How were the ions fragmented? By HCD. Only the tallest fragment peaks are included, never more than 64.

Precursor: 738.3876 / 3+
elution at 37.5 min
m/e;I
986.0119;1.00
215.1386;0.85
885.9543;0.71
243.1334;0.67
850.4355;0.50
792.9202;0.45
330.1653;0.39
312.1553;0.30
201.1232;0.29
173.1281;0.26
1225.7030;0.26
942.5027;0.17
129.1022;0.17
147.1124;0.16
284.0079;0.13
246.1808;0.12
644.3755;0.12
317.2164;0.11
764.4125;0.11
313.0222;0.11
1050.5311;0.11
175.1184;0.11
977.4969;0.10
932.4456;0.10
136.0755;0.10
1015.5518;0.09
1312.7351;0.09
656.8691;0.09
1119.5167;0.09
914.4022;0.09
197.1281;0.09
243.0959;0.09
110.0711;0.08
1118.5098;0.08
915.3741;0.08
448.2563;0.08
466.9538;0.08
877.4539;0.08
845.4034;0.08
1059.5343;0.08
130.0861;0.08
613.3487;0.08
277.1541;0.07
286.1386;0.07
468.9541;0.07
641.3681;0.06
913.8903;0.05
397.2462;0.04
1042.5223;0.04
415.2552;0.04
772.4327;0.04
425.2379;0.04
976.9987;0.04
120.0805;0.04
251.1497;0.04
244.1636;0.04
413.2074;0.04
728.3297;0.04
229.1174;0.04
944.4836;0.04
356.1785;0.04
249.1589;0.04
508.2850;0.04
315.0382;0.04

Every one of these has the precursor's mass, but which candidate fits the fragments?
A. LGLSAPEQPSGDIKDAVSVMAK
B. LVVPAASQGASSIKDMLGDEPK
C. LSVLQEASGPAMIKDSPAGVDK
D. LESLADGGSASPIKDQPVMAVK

Pick D, LESLADGGSASPIKDQPVMAVK.

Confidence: near certain
Annotated peaks:
y1-H2O: 129.1022
y1-NH3: 130.0861
y1: 147.1124
internal SL-CO: 173.1281
internal PV: 197.1281
internal SL: 201.1232
a2: 215.1386
b2: 243.1334
y2: 246.1808
b3-H2O: 312.1553
y3: 317.2164
b3: 330.1653
b4-H2O: 425.2379
y4: 448.2563
y9²⁺: 508.2850
y11²⁺: 613.3487
y6: 644.3755
y12²⁺: 656.8691
y15²⁺: 764.4125
y7: 772.4327
y16²⁺: 792.9202
y17²⁺: 850.4355
y18-NH3²⁺: 877.4539
y18²⁺: 885.9543
y19²⁺: 942.5027
y20-H2O²⁺: 976.9987
y20-NH3²⁺: 977.4969
y20²⁺: 986.0119
y9: 1015.5518
y21²⁺: 1050.5311
y11: 1225.7030
y12: 1312.7351